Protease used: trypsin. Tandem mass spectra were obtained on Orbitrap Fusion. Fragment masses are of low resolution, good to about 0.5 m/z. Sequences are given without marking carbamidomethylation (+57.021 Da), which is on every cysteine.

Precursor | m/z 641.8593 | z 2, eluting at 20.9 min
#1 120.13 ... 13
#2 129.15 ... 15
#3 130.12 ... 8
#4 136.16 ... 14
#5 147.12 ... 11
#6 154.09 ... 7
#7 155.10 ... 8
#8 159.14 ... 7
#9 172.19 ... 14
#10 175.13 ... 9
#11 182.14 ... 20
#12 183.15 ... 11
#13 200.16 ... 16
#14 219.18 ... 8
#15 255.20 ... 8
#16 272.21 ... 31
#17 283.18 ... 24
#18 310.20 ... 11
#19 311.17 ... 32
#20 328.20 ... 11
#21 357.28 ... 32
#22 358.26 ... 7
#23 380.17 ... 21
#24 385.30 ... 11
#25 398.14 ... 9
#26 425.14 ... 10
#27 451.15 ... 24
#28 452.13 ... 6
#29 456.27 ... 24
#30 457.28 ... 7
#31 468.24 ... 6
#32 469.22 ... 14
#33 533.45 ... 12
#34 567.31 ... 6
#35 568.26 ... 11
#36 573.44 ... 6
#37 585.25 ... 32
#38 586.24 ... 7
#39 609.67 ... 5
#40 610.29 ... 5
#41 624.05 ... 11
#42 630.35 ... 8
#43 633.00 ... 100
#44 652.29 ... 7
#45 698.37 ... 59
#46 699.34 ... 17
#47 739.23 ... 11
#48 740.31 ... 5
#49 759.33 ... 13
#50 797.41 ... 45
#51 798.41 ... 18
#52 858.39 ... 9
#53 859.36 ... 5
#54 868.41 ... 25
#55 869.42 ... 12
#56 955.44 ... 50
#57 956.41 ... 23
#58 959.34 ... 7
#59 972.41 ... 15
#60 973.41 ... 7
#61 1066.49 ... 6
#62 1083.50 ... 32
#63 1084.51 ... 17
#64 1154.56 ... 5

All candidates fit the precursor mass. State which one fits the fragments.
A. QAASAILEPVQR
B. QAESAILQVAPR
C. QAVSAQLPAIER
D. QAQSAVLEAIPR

D
The b and y ions that match come to 5 for A, 5 for B, 7 for C and 13 for D.

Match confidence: near certain
Marked peaks: 172.19: a2; 175.13: y1; 182.14: b2-H2O; 200.16: b2; 255.20: y2-NH3; 272.21: y2; 310.20: b3-H2O; 311.17: b3-NH3; 328.20: b3; 385.30: y3; 398.14: b4-NH3; 456.27: y4; 457.28: y4 isotope; 468.24: b5-H2O; 469.22: b5-NH3 or y9-H2O^2; 533.45: y10-H2O^2; 568.26: b6-NH3 or y5-NH3; 585.25: y5 or b6; 633.00: precursor-H2O^2; 698.37: y6; 699.34: y6 isotope; 797.41: y7; 798.41: y7 isotope; 868.41: y8; 869.42: y8 isotope; 955.44: y9; 956.41: y9 isotope; 1066.49: y10-NH3; 1083.50: y10; 1084.51: y10 isotope; 1154.56: y11